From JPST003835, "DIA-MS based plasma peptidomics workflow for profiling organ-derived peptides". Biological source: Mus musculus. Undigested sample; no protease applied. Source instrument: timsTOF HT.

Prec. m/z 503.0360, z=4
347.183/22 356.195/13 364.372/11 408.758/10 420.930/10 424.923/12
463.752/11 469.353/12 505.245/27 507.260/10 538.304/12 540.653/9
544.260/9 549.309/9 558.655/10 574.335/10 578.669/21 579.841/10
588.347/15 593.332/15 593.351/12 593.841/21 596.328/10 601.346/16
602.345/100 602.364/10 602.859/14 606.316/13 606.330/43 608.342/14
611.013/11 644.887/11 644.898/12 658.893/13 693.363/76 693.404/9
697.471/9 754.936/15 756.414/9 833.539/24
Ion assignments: 606.330 (y6), 693.363 (y7), 347.183 (y7²⁺), 469.353 (b4), 833.539 (b7), 602.345 (b11²⁺), 658.893 (b12²⁺), 408.758 (b7-NH3²⁺), 593.841 (b11-NH3²⁺), 693.404 (b13-H2O²⁺)
Proposed peptide: KVLKQVHPDTGISSKAMGI 0.90
PTMs: none | Mass error: +0.5 ppm | Intensity explained: 47%